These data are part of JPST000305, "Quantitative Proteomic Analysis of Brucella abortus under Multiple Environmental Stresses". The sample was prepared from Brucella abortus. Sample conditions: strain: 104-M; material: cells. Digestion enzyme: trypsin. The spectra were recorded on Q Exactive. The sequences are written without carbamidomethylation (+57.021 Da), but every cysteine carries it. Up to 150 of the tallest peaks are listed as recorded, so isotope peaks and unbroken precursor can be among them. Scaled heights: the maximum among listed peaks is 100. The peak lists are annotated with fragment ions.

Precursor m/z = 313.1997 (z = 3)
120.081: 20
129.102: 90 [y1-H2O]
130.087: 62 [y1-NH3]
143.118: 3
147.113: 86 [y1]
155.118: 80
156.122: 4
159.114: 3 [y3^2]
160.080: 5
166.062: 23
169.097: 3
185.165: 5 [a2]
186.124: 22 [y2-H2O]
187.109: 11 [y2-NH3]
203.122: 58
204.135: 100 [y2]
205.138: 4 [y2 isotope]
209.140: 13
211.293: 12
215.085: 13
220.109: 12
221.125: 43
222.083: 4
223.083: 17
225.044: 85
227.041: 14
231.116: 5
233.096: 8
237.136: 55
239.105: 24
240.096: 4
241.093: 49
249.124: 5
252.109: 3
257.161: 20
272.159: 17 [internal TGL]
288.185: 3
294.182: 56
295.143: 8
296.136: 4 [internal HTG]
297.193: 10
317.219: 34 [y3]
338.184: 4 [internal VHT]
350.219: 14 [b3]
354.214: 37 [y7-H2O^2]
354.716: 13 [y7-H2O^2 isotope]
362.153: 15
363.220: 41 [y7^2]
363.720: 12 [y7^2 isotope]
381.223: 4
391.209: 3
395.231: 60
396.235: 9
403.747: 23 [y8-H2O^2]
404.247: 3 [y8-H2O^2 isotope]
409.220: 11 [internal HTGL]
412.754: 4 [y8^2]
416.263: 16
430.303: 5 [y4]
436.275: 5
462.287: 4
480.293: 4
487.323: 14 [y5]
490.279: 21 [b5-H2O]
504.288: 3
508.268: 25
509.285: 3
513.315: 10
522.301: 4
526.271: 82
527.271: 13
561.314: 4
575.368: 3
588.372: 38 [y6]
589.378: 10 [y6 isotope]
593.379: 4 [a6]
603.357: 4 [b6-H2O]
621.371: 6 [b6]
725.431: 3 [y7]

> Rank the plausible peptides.
LVHTGLIGK (firm, 99%)

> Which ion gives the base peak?
That peak, m/z 204.135, is y2: the last 2 residues (GK), charge 1+.

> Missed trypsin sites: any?
Missed cleavages: none.

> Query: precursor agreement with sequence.
Referenced to the computed m/z of 313.1992, the error is +1.7 ppm.